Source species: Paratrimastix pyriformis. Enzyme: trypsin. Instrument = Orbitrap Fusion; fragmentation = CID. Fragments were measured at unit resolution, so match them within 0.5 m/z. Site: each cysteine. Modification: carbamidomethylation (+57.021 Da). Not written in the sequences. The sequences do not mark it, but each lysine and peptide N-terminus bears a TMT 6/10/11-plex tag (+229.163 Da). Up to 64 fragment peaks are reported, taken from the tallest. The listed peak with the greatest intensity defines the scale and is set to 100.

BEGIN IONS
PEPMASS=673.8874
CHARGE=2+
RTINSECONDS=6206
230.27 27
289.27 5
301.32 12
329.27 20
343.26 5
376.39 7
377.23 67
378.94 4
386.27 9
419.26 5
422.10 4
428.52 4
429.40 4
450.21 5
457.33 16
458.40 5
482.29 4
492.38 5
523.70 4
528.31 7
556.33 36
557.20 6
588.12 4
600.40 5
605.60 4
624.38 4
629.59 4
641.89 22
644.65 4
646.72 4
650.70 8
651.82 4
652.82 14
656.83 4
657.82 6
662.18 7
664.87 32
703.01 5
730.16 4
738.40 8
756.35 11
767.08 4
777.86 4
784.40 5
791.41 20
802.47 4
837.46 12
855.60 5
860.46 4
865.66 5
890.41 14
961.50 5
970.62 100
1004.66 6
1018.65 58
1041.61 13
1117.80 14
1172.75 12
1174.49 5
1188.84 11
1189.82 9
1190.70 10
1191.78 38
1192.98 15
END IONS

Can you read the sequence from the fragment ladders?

Neutral mass 1345.760 Da (precursor m/z 673.8874, 2+).

Reading the y ions from the C-terminus, with water plus a proton (19.018) as the start:
y? 377.23: +358.21 = a gap, not read here
y? 492.38: +115.15 = D
y? 791.41: +299.03 = possibly L/I + W
y? 890.41: +99.00 = V
y? 961.50: +71.09 = A
y? 1018.65: +57.15 = G
Last y -> MH+ (whole peptide): 328.12 = V with the terminal +229.16

From the N-terminus, the b series, with one proton (1.007) as its origin:
b1 329.27: +328.26 = V with the terminal +229.16
b2 386.27: +57.00 = G
b3 457.33: +71.06 = A
b4 556.33: +99.00 = V
b6 756.35: +200.02 = possibly A + E, or L/I + S, or T + V
b7 855.60: +99.25 = V
b8 970.62: +115.02 = D
b9 1041.61: +70.99 = A
b10 1172.75: +131.14 = M
The whole peptide (MH+ - H2O) lies 156.01 above the last b ion, matching R

Result: VGAV{200.02}VDAMR, incomplete where a mass is shown.

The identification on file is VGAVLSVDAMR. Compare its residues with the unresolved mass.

LS accounts for the 200.02 gap (calc. 200.116).
Total: 1345.759 Da calculated, 1345.760 Da from the precursor.

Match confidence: confident
Peak assignments: a1 (301.32), b1 (329.27), y3 (377.23), b2 (386.27), b3 (457.33), b3+i (458.40), y4 (492.38), a4 (528.31), b4 (556.33), b4+i (557.20), parent-H2O^2 (664.87), b6-H2O (738.40), b6 (756.35), y7 (791.41), b7 (855.60), y8 (890.41), y9 (961.50), b8 (970.62), y10 (1018.65), b9 (1041.61), b10 (1172.75)